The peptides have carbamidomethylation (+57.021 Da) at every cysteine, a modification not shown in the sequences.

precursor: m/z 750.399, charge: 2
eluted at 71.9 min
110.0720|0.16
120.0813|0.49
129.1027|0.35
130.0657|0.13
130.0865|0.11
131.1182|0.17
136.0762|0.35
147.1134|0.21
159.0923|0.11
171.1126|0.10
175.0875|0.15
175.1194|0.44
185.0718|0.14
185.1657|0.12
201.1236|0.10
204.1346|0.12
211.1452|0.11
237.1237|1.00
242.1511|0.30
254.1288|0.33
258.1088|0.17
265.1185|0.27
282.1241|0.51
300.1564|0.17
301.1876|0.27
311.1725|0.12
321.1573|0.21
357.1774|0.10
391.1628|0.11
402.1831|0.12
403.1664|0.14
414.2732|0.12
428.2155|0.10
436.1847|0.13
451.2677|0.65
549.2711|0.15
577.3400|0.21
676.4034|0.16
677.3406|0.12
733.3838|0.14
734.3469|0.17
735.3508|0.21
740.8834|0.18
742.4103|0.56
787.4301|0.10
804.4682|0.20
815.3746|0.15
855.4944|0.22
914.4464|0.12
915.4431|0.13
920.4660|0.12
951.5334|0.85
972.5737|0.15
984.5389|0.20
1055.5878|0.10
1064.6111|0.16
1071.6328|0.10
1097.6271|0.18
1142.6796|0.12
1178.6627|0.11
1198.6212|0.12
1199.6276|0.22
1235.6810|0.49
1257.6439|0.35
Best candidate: TYGNIFQVYLGPK
Assignment confidence: 99%
Competing matches: nothing close
PTMs: none; Calculated mass: 1498.7820 Da; Explained intensity: 42%; Backbone bonds with an ion: 10 of 12; Organism: Danio rerio; Order taken from the database: T1-Y2, G11-P12
Marked peaks:
a2: 237.1237
y8: 951.5334
immonium F: 120.0813
y11: 1235.6810
immonium Y: 136.0762
y1-H2O: 129.1027
y3: 301.1876
b2: 265.1185
b10: 1199.6276
y1: 147.1134
y5: 577.3400
y7: 804.4682
y9: 1064.6111
y6: 676.4034
b5: 549.2711
b4: 436.1847
y4: 414.2732
y1-NH3: 130.0865
y10: 1178.6627
y7-NH3: 787.4301

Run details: The biological material was derived from Danio rerio. The sample: material: gastrointestinal tract. Digest: trypsin. Instrument: Q Exactive HF, HCD.